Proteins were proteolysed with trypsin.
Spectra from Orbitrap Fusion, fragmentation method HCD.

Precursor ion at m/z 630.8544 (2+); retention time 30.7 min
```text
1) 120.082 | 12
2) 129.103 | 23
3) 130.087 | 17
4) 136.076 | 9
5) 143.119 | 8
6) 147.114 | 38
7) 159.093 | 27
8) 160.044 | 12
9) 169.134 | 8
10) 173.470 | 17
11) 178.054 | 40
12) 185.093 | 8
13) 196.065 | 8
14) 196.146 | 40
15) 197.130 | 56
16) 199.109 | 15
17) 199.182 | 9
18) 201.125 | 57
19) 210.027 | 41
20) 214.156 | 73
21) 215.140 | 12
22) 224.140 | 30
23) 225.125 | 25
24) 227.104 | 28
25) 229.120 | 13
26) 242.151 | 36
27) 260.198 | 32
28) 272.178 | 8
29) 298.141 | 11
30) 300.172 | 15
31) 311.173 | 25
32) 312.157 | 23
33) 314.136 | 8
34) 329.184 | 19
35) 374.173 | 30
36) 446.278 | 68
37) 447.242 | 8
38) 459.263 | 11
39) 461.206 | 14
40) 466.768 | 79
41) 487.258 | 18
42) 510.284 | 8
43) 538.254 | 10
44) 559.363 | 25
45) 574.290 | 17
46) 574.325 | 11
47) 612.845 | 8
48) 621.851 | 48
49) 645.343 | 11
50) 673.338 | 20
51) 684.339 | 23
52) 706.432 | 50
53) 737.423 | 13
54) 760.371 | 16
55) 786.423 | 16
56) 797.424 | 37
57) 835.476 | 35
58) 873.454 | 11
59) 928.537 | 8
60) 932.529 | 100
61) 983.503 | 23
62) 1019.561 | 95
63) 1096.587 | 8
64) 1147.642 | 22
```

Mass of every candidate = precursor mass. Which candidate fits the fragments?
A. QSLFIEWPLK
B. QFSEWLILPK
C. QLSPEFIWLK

Answer C: QLSPEFIWLK. How many b and y ions does each candidate match? 5 for A, 1 for B and 12 for C.

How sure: 99%
Labelled peaks:
m/z 147.114: y1 +K
m/z 260.198: y2 +L
m/z 446.278: y3 +W
m/z 559.363: y4 +I
m/z 706.432: y5 +F
m/z 835.476: y6 +E
m/z 932.529: y7 +P
m/z 466.768: y7++
m/z 1019.561: y8 +S
m/z 510.284: y8++
m/z 242.151: b2 +QL
m/z 329.184: b3 +S
m/z 129.103: y1-H2O
m/z 130.087: y1-NH3
m/z 224.140: b2-H2O
m/z 225.125: b2-NH3
m/z 311.173: b3-H2O
m/z 312.157: b3-NH3
m/z 538.254: b5-NH3
m/z 684.339: b6-H2O
m/z 797.424: b7-H2O
m/z 983.503: b8-H2O
m/z 1096.587: b9-H2O
m/z 214.156: a2
m/z 621.851: prec-H2O++
m/z 185.093: internal-SP
m/z 199.109: internal-PE-CO
m/z 201.125: internal-LS
m/z 227.104: internal-PE
m/z 272.178: internal-IW-CO
m/z 300.172: internal-IW
m/z 314.136: internal-SPE
m/z 374.173: internal-PEF
m/z 447.242: internal-FIW
m/z 461.206: internal-SPEF
m/z 487.258: internal-PEFI
m/z 673.338: internal-PEFIW
m/z 786.423: internal-PEFIWL
m/z 120.082: imm F
m/z 159.093: imm W